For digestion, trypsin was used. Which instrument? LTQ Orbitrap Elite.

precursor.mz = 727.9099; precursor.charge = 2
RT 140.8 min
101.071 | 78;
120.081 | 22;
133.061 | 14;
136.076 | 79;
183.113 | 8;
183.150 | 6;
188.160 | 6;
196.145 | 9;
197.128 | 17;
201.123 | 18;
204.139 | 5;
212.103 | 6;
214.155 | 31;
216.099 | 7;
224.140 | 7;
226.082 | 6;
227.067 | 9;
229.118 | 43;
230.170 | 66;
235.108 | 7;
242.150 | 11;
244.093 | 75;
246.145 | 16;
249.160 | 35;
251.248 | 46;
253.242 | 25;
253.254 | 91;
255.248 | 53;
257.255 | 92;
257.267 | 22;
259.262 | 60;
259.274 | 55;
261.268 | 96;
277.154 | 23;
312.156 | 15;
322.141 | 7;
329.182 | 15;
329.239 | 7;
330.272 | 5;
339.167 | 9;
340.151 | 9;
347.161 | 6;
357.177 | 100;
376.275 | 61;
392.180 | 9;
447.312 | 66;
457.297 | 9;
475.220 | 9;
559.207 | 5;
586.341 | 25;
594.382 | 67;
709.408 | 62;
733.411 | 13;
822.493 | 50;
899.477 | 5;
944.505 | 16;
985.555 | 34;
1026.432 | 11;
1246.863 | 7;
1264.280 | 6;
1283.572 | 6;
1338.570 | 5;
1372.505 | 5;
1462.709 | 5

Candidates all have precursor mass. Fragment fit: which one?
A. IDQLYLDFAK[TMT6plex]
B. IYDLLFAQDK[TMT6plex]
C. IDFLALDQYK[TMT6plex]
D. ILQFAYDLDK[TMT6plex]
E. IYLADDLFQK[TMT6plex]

Answer: A
Per candidate, the matched b and y ions number 8 for A, 3 for B, 2 for C, 1 for D and 2 for E.

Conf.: very high, 99%
Annotated peaks:
357.177  b3
136.076  imm(Y)
101.071  imm(Q)
594.382  y3
230.170  whole tag
447.312  y2
709.408  y4
376.275  y1
822.493  y5
229.118  b2
985.555  y6
120.081  imm(F)
201.123  a2
329.182  a3
392.180  YLD internal
339.167  b3-H2O
340.151  b3-NH3